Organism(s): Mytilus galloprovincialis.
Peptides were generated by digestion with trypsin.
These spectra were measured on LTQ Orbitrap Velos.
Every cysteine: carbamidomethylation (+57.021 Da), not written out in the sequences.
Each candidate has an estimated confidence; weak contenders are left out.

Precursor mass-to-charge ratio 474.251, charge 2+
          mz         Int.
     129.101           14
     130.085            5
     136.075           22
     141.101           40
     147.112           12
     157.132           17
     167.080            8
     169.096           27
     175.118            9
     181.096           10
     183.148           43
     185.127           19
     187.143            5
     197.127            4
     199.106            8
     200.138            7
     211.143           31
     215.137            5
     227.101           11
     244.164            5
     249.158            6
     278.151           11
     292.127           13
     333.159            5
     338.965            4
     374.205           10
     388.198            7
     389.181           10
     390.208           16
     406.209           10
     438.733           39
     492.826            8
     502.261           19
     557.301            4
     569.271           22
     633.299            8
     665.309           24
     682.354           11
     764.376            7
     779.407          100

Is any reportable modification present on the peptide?
Negative.

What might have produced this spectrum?
APPLYQMK (prob. 99%)

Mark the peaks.
147.11: y1
278.15: y2
406.21: y3
569.27: y4
682.35: y5
779.41: y6
390.21: y6++
438.73: y7++
169.10: b2
129.10: y1-H2O
130.09: y1-NH3
388.20: y3-H2O
389.18: y3-NH3
141.10: a2
183.15: internal PL-CO
211.14: internal PL
292.13: internal YQ
374.21: internal PLY
502.26: internal PLYQ
633.30: internal PLYQM
136.08: imm Y

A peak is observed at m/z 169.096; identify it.
mz=169.096; ion=b2; description=the first 2 residues (AP), charge 1+

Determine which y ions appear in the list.
y1, y2, y3, y4, y5, y6 and y7.

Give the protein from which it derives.
60S ribosomal protein L18a (MGAL_10B061238, A0A8B6F3Z0), residues 24 to 31.

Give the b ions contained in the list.
b2.